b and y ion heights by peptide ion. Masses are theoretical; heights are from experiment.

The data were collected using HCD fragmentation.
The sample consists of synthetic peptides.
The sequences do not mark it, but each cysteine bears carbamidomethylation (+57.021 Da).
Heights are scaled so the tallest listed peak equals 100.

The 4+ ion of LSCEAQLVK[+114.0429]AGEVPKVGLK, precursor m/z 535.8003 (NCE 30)
147.113, 23 (y1) / 201.123, 35 (b2) / 317.218, 12 (y3) / 321.221, 24 (y6²⁺) / 370.755, 8 (y7²⁺) / 413.919, 7 (y11³⁺) /
416.287, 10 (y4) / 446.942, 13 (y12³⁺) / 463.787, 17 (y9²⁺) / 484.636, 9 (y13³⁺) / 490.197, 9 (b4) / 499.306, 33 (y10²⁺) /
544.382, 4 (y5) / 551.002, 3 (y15³⁺) / 561.234, 12 (b5) / 594.016, 3 (y16³⁺) / 620.375, 100 (y11²⁺) / 641.434, 89 (y6) /
647.359, 38 (y17³⁺) / 669.909, 60 (y12²⁺) / 676.370, 35 (y18³⁺) / 689.292, 33 (b6) / 726.451, 39 (y13²⁺) / 740.503, 16 (y7) /
790.480, 16 (y14²⁺) / 802.376, 13 (b7) / 825.999, 33 (y15²⁺) / 869.545, 9 (y8) / 890.520, 30 (y16²⁺) / 926.567, 40 (y9) /
997.604, 43 (y10) / 1239.742, 9 (y11)

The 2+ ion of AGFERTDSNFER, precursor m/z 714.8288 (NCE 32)
175.119, 86 (y1) / 512.744, 43 (y8²⁺) / 652.305, 100 (y5) / 767.332, 14 (y6) / 777.353, 86 (b7) / 868.380, 43 (y7) /
978.428, 29 (b9) / 1254.539, 43 (b11)

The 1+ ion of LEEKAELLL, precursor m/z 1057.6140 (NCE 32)
243.134, 40 (b2) / 245.186, 3 (y2) / 372.177, 30 (b3) / 500.271, 24 (b4) / 571.309, 86 (b5) / 686.445, 12 (y6) /
700.351, 99 (b6) / 813.435, 100 (b7) / 815.487, 10 (y7) / 926.519, 67 (b8) / 944.530, 6 (y8)

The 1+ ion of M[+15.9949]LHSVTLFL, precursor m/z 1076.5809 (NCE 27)
261.127, 2 (b2) / 398.186, 64 (b3) / 485.218, 49 (b4) / 584.286, 70 (b5) / 685.334, 79 (b6) / 798.418, 100 (b7) /
816.461, 52 (y7) / 945.486, 88 (b8)

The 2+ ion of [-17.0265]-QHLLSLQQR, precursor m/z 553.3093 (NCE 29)
175.119, 6 (y1) / 249.098, 84 (b2) / 303.178, 8 (y2) / 362.182, 91 (b3) / 431.236, 18 (y3) / 475.266, 25 (b4) /
497.793, 2 (y8²⁺) / 544.320, 39 (y4) / 562.298, 10 (b5) / 631.352, 100 (y5) / 744.436, 63 (y6) / 803.441, 3 (b7) /
857.520, 35 (y7) / 931.500, 1 (b8)

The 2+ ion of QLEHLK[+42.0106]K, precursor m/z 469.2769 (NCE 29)
147.113, 71 (y1) / 242.150, 23 (b2) / 284.184, 48 (y4²⁺) / 311.171, 4 (b5²⁺) / 317.218, 100 (y2) / 348.706, 17 (y5²⁺) /
371.193, 8 (b3) / 405.248, 97 (y6²⁺) / 430.302, 73 (y3) / 567.361, 61 (y4) / 621.336, 4 (b5) / 696.404, 68 (y5) /
791.441, 15 (b6) / 809.488, 25 (y6)